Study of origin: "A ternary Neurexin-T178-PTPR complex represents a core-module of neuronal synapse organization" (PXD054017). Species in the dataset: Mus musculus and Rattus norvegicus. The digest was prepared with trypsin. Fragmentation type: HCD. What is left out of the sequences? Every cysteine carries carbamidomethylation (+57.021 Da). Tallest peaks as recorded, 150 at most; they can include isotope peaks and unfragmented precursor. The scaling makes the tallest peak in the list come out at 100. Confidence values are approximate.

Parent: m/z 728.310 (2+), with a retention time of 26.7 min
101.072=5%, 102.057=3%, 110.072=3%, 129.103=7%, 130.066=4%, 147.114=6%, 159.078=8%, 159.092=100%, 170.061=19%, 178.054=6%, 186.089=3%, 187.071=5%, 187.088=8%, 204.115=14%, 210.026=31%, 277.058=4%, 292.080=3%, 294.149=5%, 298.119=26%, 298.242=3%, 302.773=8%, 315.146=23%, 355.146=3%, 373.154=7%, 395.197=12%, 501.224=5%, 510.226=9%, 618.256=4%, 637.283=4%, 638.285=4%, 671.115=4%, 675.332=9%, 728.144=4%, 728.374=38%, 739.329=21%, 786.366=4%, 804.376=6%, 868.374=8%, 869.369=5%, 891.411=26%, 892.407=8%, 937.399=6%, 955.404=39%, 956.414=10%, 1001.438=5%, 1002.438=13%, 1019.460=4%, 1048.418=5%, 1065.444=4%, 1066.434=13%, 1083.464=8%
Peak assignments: 147.114 is y1 | 294.149 is y2 | 395.197 is y3 | 510.226 is y4 | 739.329 is y6 | 868.374 is y7 | 955.404 is y8 | 1083.464 is y9 | 187.071 is b2 | 373.154 is b3 | 129.103 is y1-H2O | 675.332 is y6-CH4SO | 804.376 is y7-CH4SO | 891.411 is y8-CH4SO | 937.399 is y8-H2O | 1019.460 is y9-CH4SO | 1065.444 is y9-H2O | 1066.434 is y9-NH3 | 355.146 is b3-H2O | 159.078 is a2 | 315.146 is WQ internal | 101.072 is immonium Q | 102.057 is immonium E | 159.092 is immonium W | 892.407 is y8-CH4SO iso1 | 956.414 is y8 iso1
Rank 1: GEWQSETQDTM[+15.9949]K
Conf.: 99%
Could also be: -
PTMs: oxidation on M11 | Protein: Gamma-aminobutyric acid type B receptor subunit 1 (Gabbr1, Q9Z0U4) | Residues: 863-874 | Species: Rattus norvegicus